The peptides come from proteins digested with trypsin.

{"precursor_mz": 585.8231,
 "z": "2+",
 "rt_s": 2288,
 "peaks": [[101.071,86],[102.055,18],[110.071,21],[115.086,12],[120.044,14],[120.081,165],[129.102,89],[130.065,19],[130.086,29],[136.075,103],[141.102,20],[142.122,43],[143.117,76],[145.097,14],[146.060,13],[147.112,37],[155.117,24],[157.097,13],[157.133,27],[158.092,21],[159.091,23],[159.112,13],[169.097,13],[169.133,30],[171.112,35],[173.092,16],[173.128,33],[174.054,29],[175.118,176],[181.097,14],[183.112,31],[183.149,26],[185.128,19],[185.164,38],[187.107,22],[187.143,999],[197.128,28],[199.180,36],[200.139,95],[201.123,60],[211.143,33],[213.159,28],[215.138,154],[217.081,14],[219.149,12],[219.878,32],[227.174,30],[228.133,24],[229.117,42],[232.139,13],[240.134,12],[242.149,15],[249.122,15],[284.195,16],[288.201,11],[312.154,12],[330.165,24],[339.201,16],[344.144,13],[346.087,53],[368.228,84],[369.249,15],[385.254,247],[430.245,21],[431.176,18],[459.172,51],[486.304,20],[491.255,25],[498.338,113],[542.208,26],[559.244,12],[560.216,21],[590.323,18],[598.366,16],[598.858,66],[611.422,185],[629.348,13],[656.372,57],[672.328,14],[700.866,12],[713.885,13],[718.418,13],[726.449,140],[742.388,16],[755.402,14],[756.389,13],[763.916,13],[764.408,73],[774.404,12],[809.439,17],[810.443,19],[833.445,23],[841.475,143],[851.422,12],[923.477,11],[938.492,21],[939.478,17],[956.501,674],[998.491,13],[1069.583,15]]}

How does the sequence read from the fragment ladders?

Precursor at m/z 585.8231 and 2+, hence neutral mass 1169.632 Da.

Series: y; read from: C-terminus; start: water plus a proton (19.018):
y1 175.118: +156.100 = R
y2 288.201: +113.083 = L/I
y3 385.254: +97.053 = P
y4 498.338: +113.084 = L/I
y5 611.422: +113.084 = L/I
y6 726.449: +115.027 = D
y7 841.475: +115.026 = tentatively D
y8 956.501: +115.026 = D
y9 1069.583: +113.082 = L/I
What is left from the last y ion to MH+: 101.06 = T

b series from the N-terminal end, starting value H+ (1.007):
b2 215.138: +214.131 = a gap consistent with L/I + T
b3 330.165: +115.027 = D
b5 560.216: +230.051 = tentatively D + D

Partial sequence: TLD[115.026]DLLPLR. Mass does not tell L from I, so L stands for either.

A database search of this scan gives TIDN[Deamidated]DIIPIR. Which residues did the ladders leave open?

115.026: N[Deamidated], 115.027 by calculation
Its calculated mass is 1169.629 Da, and the precursor gives 1169.632.

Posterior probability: 99%
Ion assignments: 175.12 [y1 +R], 288.20 [y2 +I], 385.25 [y3 +P], 498.34 [y4 +I], 611.42 [y5 +I], 726.45 [y6 +D], 841.48 [y7 +N[Deamidated]], 956.50 [y8 +D], 1069.58 [y9 +I], 215.14 [b2 +TI], 330.17 [b3 +D], 560.22 [b5 +N[Deamidated]D], 158.09 [y1-NH3], 368.23 [y3-NH3], 938.49 [y8-H2O], 939.48 [y8-NH3], 197.13 [b2-H2O], 312.15 [b3-H2O], 542.21 [b5-H2O], 187.14 [a2], 183.15 [int(IP-CO)], 199.18 [int(II-CO)], 201.12 [int(ID-CO)], 211.14 [int(IP)], 227.17 [int(II)], 229.12 [int(ID)], 344.14 [int(IDN[Deamidated])], 346.09 [int(DN[Deamidated]D)], 459.17 [int(IDN[Deamidated]D)]